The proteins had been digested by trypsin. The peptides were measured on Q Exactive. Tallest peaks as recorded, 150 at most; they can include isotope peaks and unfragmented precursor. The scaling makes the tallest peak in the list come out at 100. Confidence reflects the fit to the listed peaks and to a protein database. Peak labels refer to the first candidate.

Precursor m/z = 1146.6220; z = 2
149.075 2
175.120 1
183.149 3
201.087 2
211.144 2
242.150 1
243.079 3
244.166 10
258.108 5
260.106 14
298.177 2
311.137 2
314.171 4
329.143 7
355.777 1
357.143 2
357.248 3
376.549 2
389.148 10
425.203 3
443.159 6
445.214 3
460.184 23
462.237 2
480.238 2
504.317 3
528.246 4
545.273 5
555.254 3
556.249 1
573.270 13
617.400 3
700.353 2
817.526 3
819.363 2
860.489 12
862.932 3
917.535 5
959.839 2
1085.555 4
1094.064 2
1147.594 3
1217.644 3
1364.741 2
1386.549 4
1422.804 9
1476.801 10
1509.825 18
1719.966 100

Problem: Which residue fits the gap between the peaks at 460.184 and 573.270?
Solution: Gap: 113.086 | Match: leucine or isoleucine (L/I) | Residue mass: 113.084

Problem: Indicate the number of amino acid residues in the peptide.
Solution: It contains 21 residues.

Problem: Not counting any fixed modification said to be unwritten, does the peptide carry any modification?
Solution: Nope.

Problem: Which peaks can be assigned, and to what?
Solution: 1719.97 y16+ | 460.18 b4+ | 1509.83 y14+ | 260.11 b2+ | 573.27 b5+ | 860.49 y16++ | 389.15 b3+ | 244.17 y2+ | 1422.80 y13+ | 329.14 internal-QEA | 443.16 b4-NH3+ | 258.11 internal-QE | 545.27 a5+ | 314.17 internal-EAL | 555.25 b5-H2O+ | 504.32 y4+ | 817.53 y7+ | 183.15 internal-LP-CO | 243.08 b2-NH3+ | 617.40 y5+ | 357.25 y3+ | 311.14 internal-QEA-H2O | 462.24 internal-SNFL | 298.18 internal-PIS | 201.09 internal-EA | 211.14 internal-LP | 556.25 b5-NH3+

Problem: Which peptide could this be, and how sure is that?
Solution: MQEALPISGSSNFLSILFLPK
Chance of being right: 99%

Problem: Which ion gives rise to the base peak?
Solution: The peak at m/z 1719.966 is the ion y16+, which here means the last 16 residues (PISGSSNFLSILFLPK), charge 1+.

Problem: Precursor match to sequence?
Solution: With a calculated m/z of 1146.6190, the error comes to +2.6 ppm.

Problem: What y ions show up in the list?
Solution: y2, y3, y4, y5, y7, y13, y14 and y16.